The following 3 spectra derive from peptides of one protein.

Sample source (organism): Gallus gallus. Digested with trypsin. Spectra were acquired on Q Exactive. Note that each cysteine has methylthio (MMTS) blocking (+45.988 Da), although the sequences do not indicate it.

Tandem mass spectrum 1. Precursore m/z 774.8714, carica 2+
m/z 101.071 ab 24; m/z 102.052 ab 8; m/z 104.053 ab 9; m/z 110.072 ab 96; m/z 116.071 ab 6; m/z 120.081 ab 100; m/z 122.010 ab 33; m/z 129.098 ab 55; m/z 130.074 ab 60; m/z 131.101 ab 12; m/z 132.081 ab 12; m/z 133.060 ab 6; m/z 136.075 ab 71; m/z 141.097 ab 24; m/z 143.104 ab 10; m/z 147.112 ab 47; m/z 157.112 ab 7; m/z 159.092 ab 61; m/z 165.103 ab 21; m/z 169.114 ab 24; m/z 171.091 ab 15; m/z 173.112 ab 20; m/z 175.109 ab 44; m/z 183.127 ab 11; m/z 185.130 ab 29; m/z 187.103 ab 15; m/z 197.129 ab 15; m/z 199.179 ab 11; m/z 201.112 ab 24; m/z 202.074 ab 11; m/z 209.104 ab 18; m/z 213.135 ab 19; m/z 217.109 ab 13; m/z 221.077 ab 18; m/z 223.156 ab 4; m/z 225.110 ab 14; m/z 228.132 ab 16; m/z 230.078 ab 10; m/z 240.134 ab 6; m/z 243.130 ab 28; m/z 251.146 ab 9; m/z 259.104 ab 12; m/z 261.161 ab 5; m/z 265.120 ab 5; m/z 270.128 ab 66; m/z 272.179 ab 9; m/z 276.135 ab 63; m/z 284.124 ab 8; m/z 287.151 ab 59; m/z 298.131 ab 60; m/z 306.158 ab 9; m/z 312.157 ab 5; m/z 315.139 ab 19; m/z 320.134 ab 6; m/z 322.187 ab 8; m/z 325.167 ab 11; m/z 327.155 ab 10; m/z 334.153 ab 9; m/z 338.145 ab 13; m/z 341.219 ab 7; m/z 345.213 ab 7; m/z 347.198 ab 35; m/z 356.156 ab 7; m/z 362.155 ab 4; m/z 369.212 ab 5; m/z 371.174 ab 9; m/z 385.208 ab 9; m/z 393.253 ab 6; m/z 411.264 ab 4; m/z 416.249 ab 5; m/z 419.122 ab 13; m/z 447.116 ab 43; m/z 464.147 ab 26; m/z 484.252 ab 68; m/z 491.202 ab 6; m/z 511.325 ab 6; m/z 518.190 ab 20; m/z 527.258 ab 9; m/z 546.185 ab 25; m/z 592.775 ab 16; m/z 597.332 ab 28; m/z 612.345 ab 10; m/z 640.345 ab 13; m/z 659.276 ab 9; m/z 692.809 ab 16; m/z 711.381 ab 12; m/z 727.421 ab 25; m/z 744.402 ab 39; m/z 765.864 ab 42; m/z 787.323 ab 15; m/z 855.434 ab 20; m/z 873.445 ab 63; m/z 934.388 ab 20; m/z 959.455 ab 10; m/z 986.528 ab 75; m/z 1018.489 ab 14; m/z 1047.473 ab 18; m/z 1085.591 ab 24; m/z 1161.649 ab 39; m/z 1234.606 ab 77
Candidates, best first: {"QWCVIEFLHAEK": 0.99}
Assigned peaks: 101.071 [a1] | 110.072 [imm. H] | 120.081 [imm. F] | 147.112 [y1] | 159.092 [imm. W] | 209.104 [int HA] | 261.161 [int FL] | 287.151 [a2] | 315.139 [b2] | 320.134 [int HAE-H2O] | 322.187 [int LHA] | 338.145 [int HAE] | 347.198 [y3] | 362.155 [int CVI] | 447.116 [b3-NH3] | 464.147 [b3] | 484.252 [y4] | 527.258 [int EFLH] | 546.185 [b4-NH3] | 592.775 [b9-H2O^2] | 597.332 [y5] | 659.276 [b5-NH3] | 692.809 [b11-H2O^2] | 744.402 [y6] | 765.864 [precursor-H2O^2] | 787.323 [b6-H2O] | 855.434 [y7-H2O] | 873.445 [y7] | 934.388 [b7-H2O] | 986.528 [y8] | 1047.473 [b8-H2O] | 1085.591 [y9] | 1234.606 [y10]

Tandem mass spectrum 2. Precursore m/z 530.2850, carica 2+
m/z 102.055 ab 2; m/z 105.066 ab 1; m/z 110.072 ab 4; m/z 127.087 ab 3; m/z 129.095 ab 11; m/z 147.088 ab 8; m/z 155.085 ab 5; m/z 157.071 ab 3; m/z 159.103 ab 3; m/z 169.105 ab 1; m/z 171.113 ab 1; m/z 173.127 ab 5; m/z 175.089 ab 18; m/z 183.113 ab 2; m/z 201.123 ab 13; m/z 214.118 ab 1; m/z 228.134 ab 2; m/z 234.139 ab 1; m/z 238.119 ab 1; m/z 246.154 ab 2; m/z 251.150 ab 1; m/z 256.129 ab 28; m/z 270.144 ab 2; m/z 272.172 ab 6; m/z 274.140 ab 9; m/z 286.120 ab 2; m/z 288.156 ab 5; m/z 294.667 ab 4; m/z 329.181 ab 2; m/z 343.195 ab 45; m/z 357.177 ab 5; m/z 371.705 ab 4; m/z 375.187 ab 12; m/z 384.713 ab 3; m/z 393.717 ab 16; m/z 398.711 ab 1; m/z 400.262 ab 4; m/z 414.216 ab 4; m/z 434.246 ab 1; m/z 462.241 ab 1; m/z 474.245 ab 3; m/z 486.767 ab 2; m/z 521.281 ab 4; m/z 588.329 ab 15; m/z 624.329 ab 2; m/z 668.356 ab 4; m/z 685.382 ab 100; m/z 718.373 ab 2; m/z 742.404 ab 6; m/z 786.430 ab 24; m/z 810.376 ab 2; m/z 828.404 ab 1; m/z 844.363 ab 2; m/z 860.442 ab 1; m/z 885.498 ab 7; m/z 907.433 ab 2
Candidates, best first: {"SSVTPGMKPR": 0.99}
Assigned peaks: 173.127 [int VT-CO] | 183.113 [int VT-H2O] | 201.123 [int VT] | 256.129 [b3-H2O] | 270.144 [int SVT-H2O] | 272.172 [y2] | 274.140 [b3] | 286.120 [int PGM] | 288.156 [int SVT] | 294.667 [y5^2] | 343.195 [y6^2] | 357.177 [b4-H2O] | 375.187 [b4] | 384.713 [y7-H2O^2] | 393.717 [y7^2] | 400.262 [y3] | 414.216 [int PGMK] | 434.246 [y8-H2O^2] | 486.767 [y9^2] | 521.281 [precursor-H2O^2] | 588.329 [y5] | 668.356 [y6-NH3] | 685.382 [y6] | 786.430 [y7] | 885.498 [y8]

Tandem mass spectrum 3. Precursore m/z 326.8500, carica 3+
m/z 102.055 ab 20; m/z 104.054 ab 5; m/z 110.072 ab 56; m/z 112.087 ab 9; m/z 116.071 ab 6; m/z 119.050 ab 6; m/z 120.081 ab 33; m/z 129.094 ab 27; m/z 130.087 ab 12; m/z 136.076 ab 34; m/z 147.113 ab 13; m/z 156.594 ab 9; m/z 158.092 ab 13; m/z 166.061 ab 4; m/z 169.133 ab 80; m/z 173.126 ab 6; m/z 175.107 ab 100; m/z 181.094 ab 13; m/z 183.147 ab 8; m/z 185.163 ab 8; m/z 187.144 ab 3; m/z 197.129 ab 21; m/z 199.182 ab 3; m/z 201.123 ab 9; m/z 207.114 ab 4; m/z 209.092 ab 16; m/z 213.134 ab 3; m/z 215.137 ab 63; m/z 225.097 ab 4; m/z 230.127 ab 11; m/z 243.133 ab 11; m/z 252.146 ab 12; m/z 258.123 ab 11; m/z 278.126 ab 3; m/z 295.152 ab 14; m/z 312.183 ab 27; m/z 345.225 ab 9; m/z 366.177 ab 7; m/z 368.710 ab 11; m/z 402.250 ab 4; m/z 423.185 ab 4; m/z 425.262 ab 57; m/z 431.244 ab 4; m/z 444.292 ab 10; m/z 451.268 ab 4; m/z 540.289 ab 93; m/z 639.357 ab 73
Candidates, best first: {"IEPVDIHR": 0.99}
Assigned peaks: 102.055 [imm. E] | 110.072 [imm. H] | 112.087 [imm. R-NH3] | 156.594 [y2^2] | 158.092 [y1-NH3] | 169.133 [int PV-CO] | 197.129 [int PV] | 213.134 [y3^2] | 215.137 [a2] | 243.133 [b2] | 295.152 [y2-NH3] | 312.183 [y2] | 366.177 [int DIH] | 368.710 [y6^2] | 425.262 [y3] | 540.289 [y4] | 639.357 [y5]

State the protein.
High mobility group protein HMG-I/HMG-Y (HMGA1, A0A8V1A865).

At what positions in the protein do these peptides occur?
QWCVIEFLHAEK (44-55), IEPVDIHR (56-63), SSVTPGMKPR (150-159).

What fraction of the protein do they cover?
Coverage by residue: 30 of 291 (10%).